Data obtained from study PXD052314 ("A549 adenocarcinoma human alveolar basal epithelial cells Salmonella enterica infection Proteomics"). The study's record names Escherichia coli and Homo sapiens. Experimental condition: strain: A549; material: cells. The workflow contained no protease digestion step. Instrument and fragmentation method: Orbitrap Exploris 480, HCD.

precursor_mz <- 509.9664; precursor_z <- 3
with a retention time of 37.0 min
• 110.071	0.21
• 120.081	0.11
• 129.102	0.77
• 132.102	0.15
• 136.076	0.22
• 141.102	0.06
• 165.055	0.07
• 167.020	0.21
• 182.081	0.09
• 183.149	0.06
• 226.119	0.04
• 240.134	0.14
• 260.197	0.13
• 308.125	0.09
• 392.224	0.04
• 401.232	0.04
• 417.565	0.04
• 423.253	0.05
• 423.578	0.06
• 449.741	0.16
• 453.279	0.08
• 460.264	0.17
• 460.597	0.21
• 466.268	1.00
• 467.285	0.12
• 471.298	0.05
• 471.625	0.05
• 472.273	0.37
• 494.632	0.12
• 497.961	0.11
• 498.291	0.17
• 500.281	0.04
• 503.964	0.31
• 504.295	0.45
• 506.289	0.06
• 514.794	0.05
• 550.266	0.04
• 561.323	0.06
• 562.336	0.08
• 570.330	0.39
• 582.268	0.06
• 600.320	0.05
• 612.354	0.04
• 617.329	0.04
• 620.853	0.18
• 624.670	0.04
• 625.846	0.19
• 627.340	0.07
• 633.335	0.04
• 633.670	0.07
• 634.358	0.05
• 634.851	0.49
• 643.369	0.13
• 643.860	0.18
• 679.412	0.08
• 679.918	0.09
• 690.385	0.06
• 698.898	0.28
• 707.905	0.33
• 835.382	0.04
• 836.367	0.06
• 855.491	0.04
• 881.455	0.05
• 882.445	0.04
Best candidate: EREIVRDIKEKL [high, 99%]
Precursor mass error: -0.4 ppm; Matched intensity: 31%; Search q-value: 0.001; Neutral mass: 1526.877 Da; Order not fixed by the main ion series: E1-V5
Labelled peaks: 132.10 -> y1; 260.20 -> y2; 627.34 -> b5; 392.22 -> b6^2; 449.74 -> b7^2; 506.29 -> b8^2; 570.33 -> b9^2; 634.85 -> b10^2; 698.90 -> b11^2; 881.46 -> b7-NH3; 561.32 -> b9-H2O^2; 625.85 -> b10-H2O^2; 690.39 -> b11-NH3^2; 503.96 -> precursor-H2O^3; 504.30 -> precursor-NH3^3